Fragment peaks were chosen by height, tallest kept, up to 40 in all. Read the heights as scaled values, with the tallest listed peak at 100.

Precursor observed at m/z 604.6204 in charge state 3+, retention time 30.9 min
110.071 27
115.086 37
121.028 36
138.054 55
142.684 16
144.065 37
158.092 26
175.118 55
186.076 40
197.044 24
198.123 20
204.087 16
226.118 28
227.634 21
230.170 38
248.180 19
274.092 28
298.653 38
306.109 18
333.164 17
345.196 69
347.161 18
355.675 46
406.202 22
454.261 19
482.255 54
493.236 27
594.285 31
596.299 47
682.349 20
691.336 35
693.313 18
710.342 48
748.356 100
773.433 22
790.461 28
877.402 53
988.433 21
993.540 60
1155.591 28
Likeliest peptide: (tmt)-DHNNPQEGPTSSSGR [99%]
Mods: a TMT 6/10/11-plex tag on the N-terminus | Explained intensity: 63% | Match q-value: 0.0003 | Protein match: 2-5A-dependent ribonuclease (RNASEL, Q05823) | Order taken from the database: P5-Q6, S12-G14
Matched peaks:
110.071 27 imm H
115.086 37 ?
121.028 36 ?
138.054 55 ?
142.684 16 ?
144.065 37 ?
158.092 26 y1-NH3
175.118 55 y1
186.076 40 ?
197.044 24 ?
198.123 20 PQ-CO internal
204.087 16 ?
226.118 28 PQ internal
227.634 21 ?
230.170 38 cleaved tag
248.180 19 ?
274.092 28 ?
298.653 38 b3^2
306.109 18 ?
333.164 17 ?
345.196 69 b1
347.161 18 b4-NH3^2
355.675 46 b4^2
406.202 22 y4
454.261 19 a2
482.255 54 b2
493.236 27 y5
594.285 31 y6
596.299 47 b3
682.349 20 a4
691.336 35 y7
693.313 18 b4-NH3
710.342 48 b4
748.356 100 y8
773.433 22 ?
790.461 28 ?
877.402 53 y9
988.433 21 y10-NH3
993.540 60 ?
1155.591 28 ?

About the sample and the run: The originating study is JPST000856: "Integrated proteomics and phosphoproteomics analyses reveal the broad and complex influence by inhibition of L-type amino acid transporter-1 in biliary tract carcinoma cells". Taxonomy: Homo sapiens. The peptides result from digestion with trypsin. Instrument: Q Exactive.